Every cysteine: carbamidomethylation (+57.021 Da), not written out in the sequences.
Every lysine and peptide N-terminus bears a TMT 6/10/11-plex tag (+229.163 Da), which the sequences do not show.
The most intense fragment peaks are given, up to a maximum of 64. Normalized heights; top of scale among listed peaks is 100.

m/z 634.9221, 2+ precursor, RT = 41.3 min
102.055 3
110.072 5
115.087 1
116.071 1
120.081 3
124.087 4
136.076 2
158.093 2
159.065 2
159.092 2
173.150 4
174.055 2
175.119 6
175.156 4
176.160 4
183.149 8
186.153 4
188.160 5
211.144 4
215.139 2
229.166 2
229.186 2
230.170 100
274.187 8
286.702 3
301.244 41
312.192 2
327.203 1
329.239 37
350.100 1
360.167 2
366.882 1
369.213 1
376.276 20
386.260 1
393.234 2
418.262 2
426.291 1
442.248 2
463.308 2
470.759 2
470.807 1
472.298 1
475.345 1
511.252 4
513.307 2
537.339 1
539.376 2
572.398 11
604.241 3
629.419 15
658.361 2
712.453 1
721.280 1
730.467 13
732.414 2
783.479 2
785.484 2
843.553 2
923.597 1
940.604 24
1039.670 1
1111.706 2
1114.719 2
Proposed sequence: VPLTGPVK
Confidence: 99%
Formula: C54[13C]8H107N11[15N]2O14 | Calculated monoisotopic mass: 1267.8270 Da | Precursor mass error: +2.1 ppm | Intensity explained: 72% | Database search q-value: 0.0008 | From protein: Sarcoplasmic/endoplasmic reticulum calcium ATPase 1 (Atp2a1, Q8R429) | Protein positions: 535-542 | Species: Mus musculus | Order taken from the database: none
Marked peaks: 376.276 = y1 | 475.345 = y2 | 572.398 = y3 | 629.419 = y4 | 730.467 = y5 | 843.553 = y6 | 940.604 = y7 | 470.807 = y7^2 | 329.239 = b1 | 426.291 = b2 | 539.376 = b3 | 712.453 = y5-H2O | 301.244 = a1 | 183.149 = int PL-CO | 211.144 = int PL | 215.139 = int LT | 312.192 = int PLT | 369.213 = int PLTG | 230.170 = tag ion

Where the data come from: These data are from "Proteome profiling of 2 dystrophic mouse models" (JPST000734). Sample origin: Mus musculus. Conditions of this sample: strain: C57BL/6 background; material: tibialis anterior muscle; health: mixed: healthy and Duchenne muscular dystrophy models; time: 16 weeks of age; multiplexed genotypes: wild type, mdx, mdx52 (3 mice each); fraction: IEF fraction 69. The protease used was trypsin. The instrument was Q Exactive, and the fragmentation method was HCD.